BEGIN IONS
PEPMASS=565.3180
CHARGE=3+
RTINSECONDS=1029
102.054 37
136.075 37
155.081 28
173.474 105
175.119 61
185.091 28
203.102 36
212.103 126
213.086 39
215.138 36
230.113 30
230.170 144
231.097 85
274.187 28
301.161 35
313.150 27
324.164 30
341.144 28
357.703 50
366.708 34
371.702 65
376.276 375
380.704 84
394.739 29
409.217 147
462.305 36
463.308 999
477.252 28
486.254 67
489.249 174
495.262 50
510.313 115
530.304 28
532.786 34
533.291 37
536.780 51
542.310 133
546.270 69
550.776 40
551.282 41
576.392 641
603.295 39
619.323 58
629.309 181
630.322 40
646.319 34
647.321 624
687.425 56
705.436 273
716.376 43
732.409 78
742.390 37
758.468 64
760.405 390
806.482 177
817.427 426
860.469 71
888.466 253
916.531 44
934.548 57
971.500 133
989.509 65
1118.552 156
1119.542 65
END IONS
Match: [+229.1629]-SGN[+0.9840]GTIGATELSK[+229.1629]
Confidence: 95%
Calculated mass: 1692.9300 Da
Mass error: +1.3 ppm
Share of listed intensity explained: 77%
Bond coverage: 10 of 12
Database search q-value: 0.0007
Order not shown by the fragments: S1-N3
Assigned peaks:
mz,ion
376.276,y1
463.308,y2
576.392,y3
705.436,y4
806.482,y5
934.548,y7
489.249,b3
546.270,b4
647.321,b5
760.405,b6
817.427,b7
888.466,b8
989.509,b9
1118.552,b10
687.425,y4-18
394.739,y5-18^2
916.531,y7-18
629.309,b5-18
742.390,b6-18
971.500,b9-18
619.323,a5
732.409,a6
860.469,a8
203.102,internal TE-28
212.103,internal GAT-18
213.086,internal TE-18
215.138,internal TI
230.113,internal GAT
231.097,internal TE
102.054,imm(E)
230.170,intact tag

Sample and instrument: The sample originates from Chlamydomonas reinhardtii. The sample: material: extracellular vesicles from culture medium. For digestion, trypsin was used. Instrument = Orbitrap Fusion; fragmentation = HCD.